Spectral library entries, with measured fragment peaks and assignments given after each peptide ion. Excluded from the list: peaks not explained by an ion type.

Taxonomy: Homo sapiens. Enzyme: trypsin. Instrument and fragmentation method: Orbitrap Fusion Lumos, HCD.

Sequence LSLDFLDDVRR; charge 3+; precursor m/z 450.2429
mz[120.08] = 20 "imm F"
mz[173.13] = 23 "a2"
mz[175.12] = 39 "y1"
mz[201.12] = 19 "b2"
mz[215.65] = 10 "y3 2+"
mz[273.16] = 10 "y4 2+"
mz[460.75] = 44 "y7 2+"
mz[518.26] = 34 "y8 2+"
mz[574.80] = 62 "y9 2+"
mz[609.32] = 9 "y10-H2O 2+"
mz[618.32] = 100 "y10 2+"
Est. probability: 0.99